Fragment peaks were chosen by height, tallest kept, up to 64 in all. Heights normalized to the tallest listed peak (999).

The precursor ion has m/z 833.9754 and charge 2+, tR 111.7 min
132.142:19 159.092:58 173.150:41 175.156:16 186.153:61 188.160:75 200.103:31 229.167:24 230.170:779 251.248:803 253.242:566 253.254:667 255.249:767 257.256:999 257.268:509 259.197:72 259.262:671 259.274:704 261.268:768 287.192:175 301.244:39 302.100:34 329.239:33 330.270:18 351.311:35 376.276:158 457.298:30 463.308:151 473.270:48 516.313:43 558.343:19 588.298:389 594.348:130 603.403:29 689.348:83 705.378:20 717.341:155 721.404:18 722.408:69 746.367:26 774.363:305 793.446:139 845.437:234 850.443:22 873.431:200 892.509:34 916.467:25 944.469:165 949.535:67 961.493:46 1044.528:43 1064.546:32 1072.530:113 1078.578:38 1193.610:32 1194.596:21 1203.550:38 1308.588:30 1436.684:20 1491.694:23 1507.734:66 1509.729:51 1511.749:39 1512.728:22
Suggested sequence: (tmt)-VQTYEVDLNK(tmt), 0.90
Mods: a TMT 6/10/11-plex tag on the N-terminus and a TMT 6/10/11-plex tag on K10
Monoisotopic mass: 1665.9343 Da
Mass error: +1.1 ppm
Bond coverage: 7 of 9
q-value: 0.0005
Source protein: Succinate dehydrogenase [ubiquinone] iron-sulfur subunit, mitochondrial (MGAL_10B013957, A0A8B6BH70)
Protein positions: 56-65
Species: Mytilus galloprovincialis
Neutral mass: 1665.936 Da
Residues whose order the peaks leave open: V6-D7, L8-N9
Explained peaks:
230.170  intact tag
376.276  y1
301.244  a1
329.239  b1
1064.546  b7
457.298  b2
603.403  y3
850.443  b5
558.343  b3
721.404  b4
Probable co-eluting peptide: (tmt)-GWDEGVAQMSK(tmt), 2+, precursor 833.44. Ions: y2 463.308, b2 473.270, b3 588.298, y3 594.348, b4 717.341, y4 722.408, b5 774.363, y5 793.446, b6 873.431, y6 892.509, b7 944.469, y7 949.535, b8 1072.530, y8 1078.578, y9 1193.610

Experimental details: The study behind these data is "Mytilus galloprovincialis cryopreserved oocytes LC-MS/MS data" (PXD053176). The sample comes from Mytilus galloprovincialis. Enzyme used for proteolysis: trypsin. Mass spectrometer used: LTQ Orbitrap Elite.